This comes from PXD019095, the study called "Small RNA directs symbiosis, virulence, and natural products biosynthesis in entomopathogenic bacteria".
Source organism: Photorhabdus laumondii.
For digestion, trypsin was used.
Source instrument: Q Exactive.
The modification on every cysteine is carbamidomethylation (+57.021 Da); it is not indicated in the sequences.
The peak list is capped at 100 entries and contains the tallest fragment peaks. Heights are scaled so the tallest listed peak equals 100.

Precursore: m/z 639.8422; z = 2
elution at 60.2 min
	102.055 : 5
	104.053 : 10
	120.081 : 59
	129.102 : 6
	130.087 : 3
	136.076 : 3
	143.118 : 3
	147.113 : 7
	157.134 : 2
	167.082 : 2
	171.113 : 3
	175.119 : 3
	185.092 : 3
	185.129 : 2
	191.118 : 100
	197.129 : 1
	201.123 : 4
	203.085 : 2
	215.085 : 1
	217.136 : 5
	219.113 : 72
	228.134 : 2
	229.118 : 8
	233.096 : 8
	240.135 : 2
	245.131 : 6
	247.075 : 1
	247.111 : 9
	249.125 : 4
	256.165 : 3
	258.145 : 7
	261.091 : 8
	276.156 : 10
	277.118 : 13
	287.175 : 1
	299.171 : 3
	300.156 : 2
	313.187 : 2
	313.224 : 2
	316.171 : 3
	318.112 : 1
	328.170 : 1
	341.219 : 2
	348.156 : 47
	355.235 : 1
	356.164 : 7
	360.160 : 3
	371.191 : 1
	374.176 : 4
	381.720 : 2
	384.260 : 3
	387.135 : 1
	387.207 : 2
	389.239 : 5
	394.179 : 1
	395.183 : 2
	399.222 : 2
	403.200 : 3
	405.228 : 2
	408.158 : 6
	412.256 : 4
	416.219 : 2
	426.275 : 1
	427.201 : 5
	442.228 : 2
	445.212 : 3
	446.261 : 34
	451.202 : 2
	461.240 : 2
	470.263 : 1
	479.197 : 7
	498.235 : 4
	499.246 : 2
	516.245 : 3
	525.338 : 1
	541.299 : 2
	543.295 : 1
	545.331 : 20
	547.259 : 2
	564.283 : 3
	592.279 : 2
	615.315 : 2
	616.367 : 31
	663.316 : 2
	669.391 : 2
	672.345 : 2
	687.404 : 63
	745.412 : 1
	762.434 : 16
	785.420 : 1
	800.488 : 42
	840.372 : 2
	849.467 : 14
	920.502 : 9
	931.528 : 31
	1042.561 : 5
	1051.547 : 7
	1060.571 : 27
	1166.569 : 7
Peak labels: y1 = 147.113, y2 = 276.156, y3 = 389.239, y4 = 446.261, y5 = 545.331, y6 = 616.367, y7 = 687.404, y8 = 800.488, y9 = 931.528, y10 = 1060.571, b2 = 219.113, b3 = 348.156, b4 = 479.197, b5 = 592.279, b6 = 663.316, y1-H2O = 129.102, y1-NH3 = 130.087, y2-H2O = 258.145, y7-H2O = 669.391, y10-H2O = 1042.561, a2 = 191.118, a4 = 451.202, a5 = 564.283, int AV-CO = 143.118, int LA-CO = 157.134, int AV = 171.113, int LA = 185.129, int ML-CO = 217.136, int AVG = 228.134, int EM-CO = 233.096, int ML = 245.131, int FE-CO = 249.125, int LAA = 256.165, int EM = 261.091, int FE = 277.118, int AAVG = 299.171, int GLE = 300.156, int MLA = 316.171, int AVGL = 341.219, int LAAV = 355.235, int EML-H2O = 356.164, int EML = 374.176, int MLAA = 387.207, int VGLE = 399.222, int FEM = 408.158, int EMLA = 445.212, immonium E = 102.055, immonium M = 104.053, immonium F = 120.081
Top candidate: AFEMLAAVGLEK, probability 0.99
Mods: none
Calculated monoisotopic mass: 1277.6690 Da
Mass error: +0.7 ppm
Explained intensity: 81%
Bonds covered: 10 of 11
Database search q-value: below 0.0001
Protein: Lipoprotein-releasing system ATP-binding protein LolD (lolD, Q7N3A6)
Position in protein: 127-138
Protein's organism: Photorhabdus laumondii
Observed mass: 1277.670 Da
Order not shown by the fragments: A1-F2
Probable co-eluting peptide: IDMASPFIVMR, charge 2, m/z 640.33; its peaks: y1 = 175.119, b2 = 229.118, b3 = 360.160, y3 = 405.228, y6 = 762.434, y7 = 849.467, y8 = 920.502, y9 = 1051.547, y10 = 1166.569